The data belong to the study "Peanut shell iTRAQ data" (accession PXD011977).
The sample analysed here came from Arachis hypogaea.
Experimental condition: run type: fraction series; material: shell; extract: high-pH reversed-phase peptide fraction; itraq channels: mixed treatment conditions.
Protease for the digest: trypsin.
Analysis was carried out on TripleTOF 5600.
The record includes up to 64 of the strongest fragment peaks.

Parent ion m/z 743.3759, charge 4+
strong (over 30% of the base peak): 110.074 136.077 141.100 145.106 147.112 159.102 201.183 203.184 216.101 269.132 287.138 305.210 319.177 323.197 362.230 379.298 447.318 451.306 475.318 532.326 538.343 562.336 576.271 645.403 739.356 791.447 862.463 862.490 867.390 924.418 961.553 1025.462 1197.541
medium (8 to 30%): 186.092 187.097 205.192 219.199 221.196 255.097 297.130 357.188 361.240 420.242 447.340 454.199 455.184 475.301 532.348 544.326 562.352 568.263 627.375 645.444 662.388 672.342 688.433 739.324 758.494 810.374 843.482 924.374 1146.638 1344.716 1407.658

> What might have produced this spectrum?
(+304.21)-GISTQAVNANTAILDTATGGAYQESGR
Confidence: 99%

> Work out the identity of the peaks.
y3 319.177
y5 576.271
y6 739.324
y7 810.374
y8 867.390
y9 924.418
y10 1025.462
y12 1197.541
b1 362.230
b2 475.318
b3 562.352
b5 791.447
b6 862.490
b7 961.553
b9 1146.638
y4-NH3²⁺ 216.101
y9-NH3²⁺ 454.199
y14-H2O 1407.658
b11-NH3 1344.716
a2 447.318
Y immonium 136.077
tag ion 305.210

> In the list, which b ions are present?
b1, b2, b3, b5, b6, b7 and b9.

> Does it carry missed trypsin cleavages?
Missed sites: 0.